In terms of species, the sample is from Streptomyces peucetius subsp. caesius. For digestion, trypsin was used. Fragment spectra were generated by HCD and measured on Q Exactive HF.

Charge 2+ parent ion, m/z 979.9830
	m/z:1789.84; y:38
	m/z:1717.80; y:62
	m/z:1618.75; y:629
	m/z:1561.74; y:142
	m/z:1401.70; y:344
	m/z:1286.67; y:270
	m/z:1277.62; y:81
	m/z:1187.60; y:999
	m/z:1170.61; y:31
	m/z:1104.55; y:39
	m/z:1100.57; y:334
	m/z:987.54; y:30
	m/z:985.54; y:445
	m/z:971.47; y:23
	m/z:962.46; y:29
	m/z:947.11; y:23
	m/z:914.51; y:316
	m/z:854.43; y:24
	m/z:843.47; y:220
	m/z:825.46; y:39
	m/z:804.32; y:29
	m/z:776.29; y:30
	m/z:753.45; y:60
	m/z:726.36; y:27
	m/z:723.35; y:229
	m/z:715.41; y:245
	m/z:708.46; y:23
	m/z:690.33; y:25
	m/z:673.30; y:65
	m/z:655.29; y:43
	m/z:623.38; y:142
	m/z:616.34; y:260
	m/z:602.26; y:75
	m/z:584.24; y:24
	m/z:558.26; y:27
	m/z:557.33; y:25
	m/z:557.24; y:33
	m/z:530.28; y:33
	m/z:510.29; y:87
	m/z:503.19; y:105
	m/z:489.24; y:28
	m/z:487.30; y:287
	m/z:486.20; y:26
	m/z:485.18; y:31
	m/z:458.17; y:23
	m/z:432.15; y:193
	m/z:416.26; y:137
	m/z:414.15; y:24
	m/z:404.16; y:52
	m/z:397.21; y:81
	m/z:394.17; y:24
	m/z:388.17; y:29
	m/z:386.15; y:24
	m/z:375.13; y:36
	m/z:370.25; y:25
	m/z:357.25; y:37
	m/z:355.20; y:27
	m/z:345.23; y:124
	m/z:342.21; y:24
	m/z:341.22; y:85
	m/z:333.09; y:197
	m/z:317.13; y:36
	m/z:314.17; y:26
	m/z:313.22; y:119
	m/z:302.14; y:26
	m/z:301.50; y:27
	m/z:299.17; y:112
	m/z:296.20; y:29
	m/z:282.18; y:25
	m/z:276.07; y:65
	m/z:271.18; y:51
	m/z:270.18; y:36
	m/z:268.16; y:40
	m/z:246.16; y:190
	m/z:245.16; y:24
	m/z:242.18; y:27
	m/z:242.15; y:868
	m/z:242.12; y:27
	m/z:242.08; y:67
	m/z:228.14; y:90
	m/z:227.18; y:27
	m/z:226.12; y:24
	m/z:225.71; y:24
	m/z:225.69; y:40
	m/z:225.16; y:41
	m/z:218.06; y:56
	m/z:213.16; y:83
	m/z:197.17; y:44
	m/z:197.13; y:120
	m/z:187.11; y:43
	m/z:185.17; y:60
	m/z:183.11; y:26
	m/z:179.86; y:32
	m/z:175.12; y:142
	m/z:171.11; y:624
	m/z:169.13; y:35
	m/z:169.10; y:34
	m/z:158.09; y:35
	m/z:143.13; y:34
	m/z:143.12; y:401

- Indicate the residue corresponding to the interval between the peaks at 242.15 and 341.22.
  The gap amounts to 99.07; the matching residue is valine (V) at residue mass 99.07.

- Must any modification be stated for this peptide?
  Yes. Modification(s): carbamidomethylation on C6.

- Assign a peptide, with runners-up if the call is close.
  {"AVAVGC[+57.0215]DVSDAAQVEAAVAR": "near certain"}

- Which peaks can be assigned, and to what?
  1187.60 (y12) | 242.15 (b3) | 1618.75 (y16) | 171.11 (b2) | 985.54 (y10) | 143.12 (a2) | 1401.70 (y14) | 1100.57 (y11) | 914.51 (y9) | 487.30 (y5) | 1286.67 (y13) | 616.34 (y6) | 715.41 (y7) | 843.47 (y8) | 333.09 (int. GC[+57.0215]D) | 432.15 (int. VGC[+57.0215]D) | 246.16 (y2) | 175.12 (y1) | 1561.74 (y15) | 416.26 (y4) | 345.23 (y3) | 313.22 (a4) | 299.17 (int. AQV) | 228.14 (int. QV) | 341.22 (b4) | 276.07 (int. C[+57.0215]D) | 673.30 (b7) | 218.06 (int. GC[+57.0215]) | 187.11 (int. VS) | 655.29 (b7-18) | 825.46 (y8-18) | 270.18 (int. VAV) | 375.13 (int. C[+57.0215]DV) | 317.13 (int. VGC[+57.0215]) | 158.09 (y1-17) | 169.10 (int. VS-18) | 388.17 (int. AVGC[+57.0215]) | 971.47 (parent-17^2)

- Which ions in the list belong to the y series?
  y1, y2, y3, y4, y5, y6, y7, y8, y9, y10, y11, y12, y13, y14, y15 and y16.

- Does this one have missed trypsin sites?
  No missed sites.